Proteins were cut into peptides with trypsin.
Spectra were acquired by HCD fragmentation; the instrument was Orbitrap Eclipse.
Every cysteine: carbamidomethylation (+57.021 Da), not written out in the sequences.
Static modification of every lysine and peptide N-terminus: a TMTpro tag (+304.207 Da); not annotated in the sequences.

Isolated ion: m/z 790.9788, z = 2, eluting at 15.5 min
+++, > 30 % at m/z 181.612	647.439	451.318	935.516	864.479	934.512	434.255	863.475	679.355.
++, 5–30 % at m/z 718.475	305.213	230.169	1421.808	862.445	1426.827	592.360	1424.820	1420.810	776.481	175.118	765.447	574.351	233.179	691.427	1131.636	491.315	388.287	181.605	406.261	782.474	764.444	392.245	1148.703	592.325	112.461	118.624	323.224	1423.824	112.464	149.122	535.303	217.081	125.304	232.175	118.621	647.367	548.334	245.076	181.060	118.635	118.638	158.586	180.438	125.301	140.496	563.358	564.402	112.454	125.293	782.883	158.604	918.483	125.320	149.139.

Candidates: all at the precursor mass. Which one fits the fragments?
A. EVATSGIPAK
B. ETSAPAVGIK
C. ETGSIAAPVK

(C)

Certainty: 0.99
Interpreted peaks:
647.439,y3
451.318,y1
934.512,b7
434.255,b1
863.475,b6
679.355,b4
718.475,y4
305.213,tag ion
574.351,y9++
406.261,a1
592.325,b3
535.303,b2